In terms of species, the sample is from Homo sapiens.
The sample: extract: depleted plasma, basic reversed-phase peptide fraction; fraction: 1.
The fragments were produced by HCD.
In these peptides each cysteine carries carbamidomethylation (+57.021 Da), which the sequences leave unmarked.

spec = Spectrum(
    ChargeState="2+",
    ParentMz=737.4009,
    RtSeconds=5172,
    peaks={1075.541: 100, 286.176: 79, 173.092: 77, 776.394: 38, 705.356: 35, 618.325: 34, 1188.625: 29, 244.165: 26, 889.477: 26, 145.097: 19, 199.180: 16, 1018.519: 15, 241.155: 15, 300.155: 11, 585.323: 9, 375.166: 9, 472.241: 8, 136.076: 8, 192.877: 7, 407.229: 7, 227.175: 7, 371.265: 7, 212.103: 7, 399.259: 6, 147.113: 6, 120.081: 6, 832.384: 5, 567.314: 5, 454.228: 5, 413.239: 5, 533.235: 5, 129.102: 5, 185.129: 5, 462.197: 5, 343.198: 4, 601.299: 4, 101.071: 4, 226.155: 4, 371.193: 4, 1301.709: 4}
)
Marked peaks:
- 147.113: y_1+ +K
- 244.165: y_2+ +P
- 407.229: y_3+ +Y
- 618.325: y_5+ +PN
- 705.356: y_6+ +S
- 776.394: y_7+ +A
- 889.477: y_8+ +I
- 1018.519: y_9+ +E
- 1075.541: y_10+ +G
- 1188.625: y_11+ +I
- 1301.709: y_12+ +L
- 173.092: b_2+ +TA
- 286.176: b_3+ +L
- 399.259: b_4+ +I
- 585.323: b_6+ +GE
- 129.102: y_1-H2O+
- 226.155: y_2-H2O+
- 601.299: y_5-NH3+
- 567.314: b_6-H2O+
- 145.097: a_2+
- 371.265: a_4+
- 185.129: int. AL
- 199.180: int. LI-CO
- 212.103: int. PN
- 227.175: int. LI
- 300.155: int. IGE
- 371.193: int. GEIA
- 375.166: int. PNY
- 413.239: int. LIGE
- 462.197: int. SPNY
- 136.076: Y immonium
Leading candidate: TALIGEIASPNYPK
Estimated confidence: firm
Calculated monoisotopic mass: 1472.7875 Da
Error: -0.2 ppm
Bond coverage: 11 of 13
Organism: Homo sapiens
Observed mass: 1472.787 Da
Order taken from the database: T1-A2, P10-N11